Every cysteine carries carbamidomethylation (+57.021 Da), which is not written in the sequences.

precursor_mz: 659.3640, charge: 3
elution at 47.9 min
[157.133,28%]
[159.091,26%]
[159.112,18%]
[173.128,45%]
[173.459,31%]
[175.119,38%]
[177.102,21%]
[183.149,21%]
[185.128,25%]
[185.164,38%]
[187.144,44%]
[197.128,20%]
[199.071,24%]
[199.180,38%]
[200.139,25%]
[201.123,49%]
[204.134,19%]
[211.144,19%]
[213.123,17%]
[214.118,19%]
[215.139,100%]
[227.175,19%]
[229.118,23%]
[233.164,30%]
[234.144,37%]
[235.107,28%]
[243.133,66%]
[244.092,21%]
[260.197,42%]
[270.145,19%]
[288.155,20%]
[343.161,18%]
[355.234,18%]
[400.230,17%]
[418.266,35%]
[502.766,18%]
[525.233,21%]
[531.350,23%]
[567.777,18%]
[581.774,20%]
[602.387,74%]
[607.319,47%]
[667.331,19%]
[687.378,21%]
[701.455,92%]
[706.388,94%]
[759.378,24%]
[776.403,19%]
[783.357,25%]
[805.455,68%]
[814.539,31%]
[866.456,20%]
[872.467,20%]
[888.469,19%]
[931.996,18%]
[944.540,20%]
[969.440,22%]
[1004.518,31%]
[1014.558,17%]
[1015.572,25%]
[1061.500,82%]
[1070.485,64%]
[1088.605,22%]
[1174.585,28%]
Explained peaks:
183.149  a(2)
201.123  y(4)-NH3++
211.144  b(2)
234.144  y(2)
355.234  internal VAIA
418.266  y(4)
531.350  y(5)
581.774  b(10)++
602.387  y(6)
701.455  y(7)
814.539  y(8)
888.469  b(8)
931.996  y(17)++
1088.605  y(10)
Assignment: IPGIHNQQNCLVAIAISK (99%)
Mods: only the fixed ones; Chemical formula: C86H146N26O25S; Calculated mass: 1975.0673 Da; Explained intensity: 23%; Order not fixed by the main ion series: G3-Q8, N9-C10, A15-I16, S17-K18

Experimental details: Enzymatic digestion was performed using trypsin. Measured on Orbitrap Fusion (HCD).